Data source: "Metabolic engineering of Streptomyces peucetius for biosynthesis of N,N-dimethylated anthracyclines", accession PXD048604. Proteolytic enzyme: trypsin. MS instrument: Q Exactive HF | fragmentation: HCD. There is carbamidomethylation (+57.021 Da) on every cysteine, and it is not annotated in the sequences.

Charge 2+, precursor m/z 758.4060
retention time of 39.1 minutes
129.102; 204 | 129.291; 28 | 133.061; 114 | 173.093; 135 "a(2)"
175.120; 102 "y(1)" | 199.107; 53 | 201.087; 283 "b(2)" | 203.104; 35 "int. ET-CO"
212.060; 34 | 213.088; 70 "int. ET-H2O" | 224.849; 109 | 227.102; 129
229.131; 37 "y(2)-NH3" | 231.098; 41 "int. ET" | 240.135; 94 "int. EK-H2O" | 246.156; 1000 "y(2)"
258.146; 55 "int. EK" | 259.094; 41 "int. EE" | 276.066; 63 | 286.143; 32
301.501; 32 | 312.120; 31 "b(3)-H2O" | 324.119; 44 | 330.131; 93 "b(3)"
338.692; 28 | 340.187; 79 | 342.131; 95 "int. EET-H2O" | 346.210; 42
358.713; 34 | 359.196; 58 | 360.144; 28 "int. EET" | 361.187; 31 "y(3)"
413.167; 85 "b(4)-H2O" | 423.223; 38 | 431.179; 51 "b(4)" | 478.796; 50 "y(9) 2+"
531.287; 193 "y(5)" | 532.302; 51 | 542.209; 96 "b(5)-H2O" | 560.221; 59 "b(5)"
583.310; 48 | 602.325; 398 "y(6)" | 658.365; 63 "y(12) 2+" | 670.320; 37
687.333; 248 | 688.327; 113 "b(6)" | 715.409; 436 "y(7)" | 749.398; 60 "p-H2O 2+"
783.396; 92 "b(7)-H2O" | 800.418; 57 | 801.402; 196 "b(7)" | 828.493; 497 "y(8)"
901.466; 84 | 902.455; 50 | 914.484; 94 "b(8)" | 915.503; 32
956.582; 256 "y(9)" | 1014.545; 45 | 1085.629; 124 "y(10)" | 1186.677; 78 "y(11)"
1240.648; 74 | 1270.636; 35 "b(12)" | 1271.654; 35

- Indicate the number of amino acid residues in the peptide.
  14 residues long.

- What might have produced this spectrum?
  AEETEKLIAGIDAR
Probability: 0.99
Looks chimeric with: DCPELTLPEDAQK (2+), giving b(2) 276.066, y(3) 346.210, y(6) 687.333, y(7) 800.418, y(8) 901.466, y(9) 1014.545, y(11) 1240.648